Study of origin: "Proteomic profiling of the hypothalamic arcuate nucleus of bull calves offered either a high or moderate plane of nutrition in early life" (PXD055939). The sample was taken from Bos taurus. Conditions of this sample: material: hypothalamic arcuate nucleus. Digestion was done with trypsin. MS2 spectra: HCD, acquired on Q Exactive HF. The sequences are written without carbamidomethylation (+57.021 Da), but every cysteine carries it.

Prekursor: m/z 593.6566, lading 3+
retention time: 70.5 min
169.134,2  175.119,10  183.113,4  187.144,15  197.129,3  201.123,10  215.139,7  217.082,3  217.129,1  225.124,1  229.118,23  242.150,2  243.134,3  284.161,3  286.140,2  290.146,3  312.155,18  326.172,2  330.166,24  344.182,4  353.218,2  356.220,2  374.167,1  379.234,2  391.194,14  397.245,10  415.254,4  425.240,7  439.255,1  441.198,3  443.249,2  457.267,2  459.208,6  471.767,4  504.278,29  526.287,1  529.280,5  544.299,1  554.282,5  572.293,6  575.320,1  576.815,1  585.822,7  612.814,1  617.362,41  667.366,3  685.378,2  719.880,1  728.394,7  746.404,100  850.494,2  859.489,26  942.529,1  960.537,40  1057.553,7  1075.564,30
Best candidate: LQVTLVDCPGHASLIR
Assignment confidence: 90%
Precursor error: -1.6 ppm; Share of listed intensity explained: 5%; Bond coverage: 5 of 15; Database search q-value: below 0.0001; Order not shown by the fragments: L1-Q2, T4-L5, V6-C8, P9-I15
Annotation:
y1+: 175.119
y8+: 850.494
y11++: 612.814
y13++: 719.880
b2+: 242.150
b2-NH3+: 225.124
b4-NH3+: 425.240